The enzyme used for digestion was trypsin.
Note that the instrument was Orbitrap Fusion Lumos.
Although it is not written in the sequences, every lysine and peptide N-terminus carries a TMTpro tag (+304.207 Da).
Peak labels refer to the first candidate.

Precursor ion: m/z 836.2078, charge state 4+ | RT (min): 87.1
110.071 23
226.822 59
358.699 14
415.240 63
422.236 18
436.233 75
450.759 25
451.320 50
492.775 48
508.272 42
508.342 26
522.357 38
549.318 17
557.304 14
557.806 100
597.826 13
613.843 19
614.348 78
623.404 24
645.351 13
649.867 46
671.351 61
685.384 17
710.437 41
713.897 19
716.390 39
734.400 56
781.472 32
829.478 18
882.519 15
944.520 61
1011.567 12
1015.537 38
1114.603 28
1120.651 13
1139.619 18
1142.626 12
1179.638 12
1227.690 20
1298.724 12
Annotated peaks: {"436.233": "b6^2", "671.351": "b10^2", "944.520": "y15^2", "734.400": "b5", "451.320": "y1", "492.775": "b7^2", "716.390": "b5-18", "781.472": "y5", "1114.603": "precursor^3", "508.342": "y2", "110.071": "imm. H", "613.843": "b9^2", "549.318": "b8^2", "645.351": "b4-18", "1142.626": "y8", "1179.638": "y19^2"}
Peptide: GEATAHLIEDIPTGIYTIPEISSVGK + a sodium ion in place of a proton (+21.982 Da) (site open)
Probability correct: 40%